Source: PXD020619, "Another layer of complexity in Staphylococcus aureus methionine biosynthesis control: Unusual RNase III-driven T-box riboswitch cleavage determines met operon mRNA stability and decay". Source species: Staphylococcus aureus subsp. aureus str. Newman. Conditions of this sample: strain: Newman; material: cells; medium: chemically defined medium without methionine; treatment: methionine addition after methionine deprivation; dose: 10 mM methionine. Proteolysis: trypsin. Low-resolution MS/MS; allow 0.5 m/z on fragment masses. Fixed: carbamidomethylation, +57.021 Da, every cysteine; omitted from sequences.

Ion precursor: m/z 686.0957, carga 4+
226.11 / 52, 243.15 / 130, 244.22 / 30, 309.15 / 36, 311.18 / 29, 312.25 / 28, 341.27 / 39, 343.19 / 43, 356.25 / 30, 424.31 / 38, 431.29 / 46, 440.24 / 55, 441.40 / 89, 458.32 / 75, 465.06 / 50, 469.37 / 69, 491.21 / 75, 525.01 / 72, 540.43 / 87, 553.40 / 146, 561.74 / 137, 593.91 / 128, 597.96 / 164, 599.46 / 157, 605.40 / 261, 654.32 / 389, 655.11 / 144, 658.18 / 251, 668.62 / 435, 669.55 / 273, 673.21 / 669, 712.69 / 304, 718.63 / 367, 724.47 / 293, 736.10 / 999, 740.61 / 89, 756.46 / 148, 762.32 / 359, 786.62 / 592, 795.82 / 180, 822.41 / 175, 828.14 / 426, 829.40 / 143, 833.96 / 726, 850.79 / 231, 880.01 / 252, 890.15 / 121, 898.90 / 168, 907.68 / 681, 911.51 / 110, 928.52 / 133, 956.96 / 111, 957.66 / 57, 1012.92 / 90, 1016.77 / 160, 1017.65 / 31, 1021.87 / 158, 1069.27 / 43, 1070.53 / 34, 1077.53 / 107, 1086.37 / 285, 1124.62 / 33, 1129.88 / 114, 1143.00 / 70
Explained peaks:
736.10 y12^2
833.96 y21^3
907.68 y15^2
786.62 y13^2
654.32 y11^2
762.32 y19^3
724.47 y18^3
1086.37 y18^2
605.40 y15^3
795.82 y20^3
597.96 y10^2
1021.87 y17^2
553.40 b5-H2O
829.40 b7
928.52 b8
243.15 b2
956.96 y16^2
540.43 y9^2
458.32 b4
491.21 y12^3
440.24 b4-H2O
226.11 b2-NH3
Sequence: NQNTIEEVNQTYIDAHNIDVVRR (prob. 99%)
Elemental formula: C115H185N37O41; Mass error: +0.3 ppm; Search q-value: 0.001; Organism: Staphylococcus aureus; Observed mass: 2740.354 Da